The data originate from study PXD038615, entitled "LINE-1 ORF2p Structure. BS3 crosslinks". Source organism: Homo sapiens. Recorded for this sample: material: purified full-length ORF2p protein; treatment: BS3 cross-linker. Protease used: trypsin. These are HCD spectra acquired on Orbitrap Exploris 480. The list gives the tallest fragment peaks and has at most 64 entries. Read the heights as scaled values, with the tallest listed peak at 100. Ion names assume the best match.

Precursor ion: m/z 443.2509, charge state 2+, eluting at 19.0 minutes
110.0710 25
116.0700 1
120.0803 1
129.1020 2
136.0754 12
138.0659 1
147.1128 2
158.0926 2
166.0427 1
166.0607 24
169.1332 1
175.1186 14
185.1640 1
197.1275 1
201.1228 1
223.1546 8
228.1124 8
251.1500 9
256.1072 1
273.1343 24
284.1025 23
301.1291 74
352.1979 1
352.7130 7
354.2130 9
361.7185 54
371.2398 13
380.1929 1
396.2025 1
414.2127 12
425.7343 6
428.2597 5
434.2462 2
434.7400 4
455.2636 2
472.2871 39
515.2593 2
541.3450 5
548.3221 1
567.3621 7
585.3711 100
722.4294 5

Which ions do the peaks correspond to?
110.0710  immonium H
136.0754  immonium Y
158.0926  y1-NH3
169.1332  internal-PV-CO
175.1186  y1
197.1275  internal-PV
223.1546  internal-HL-CO
251.1500  internal-HL
273.1343  a2
301.1291  b2
352.1979  internal-HLT
352.7130  y6-H2O(2+)
354.2130  y3-NH3
361.7185  y6(2+)
371.2398  y3
396.2025  b3-H2O
414.2127  b3
434.2462  precursor-H2O(2+)
434.7400  precursor-NH3(2+)
455.2636  y4-NH3
472.2871  y4
515.2593  b4
567.3621  y5-H2O
585.3711  y5
722.4294  y6

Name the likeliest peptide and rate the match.
YHLTPVR
Est. probability: 99%

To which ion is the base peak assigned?
m/z 585.3711 is labelled y5, which refers to the last 5 residues (LTPVR), charge 1+.

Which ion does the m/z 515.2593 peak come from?
Ion b4 is the peak at m/z 515.2593: the first 4 residues (YHLT), charge 1+.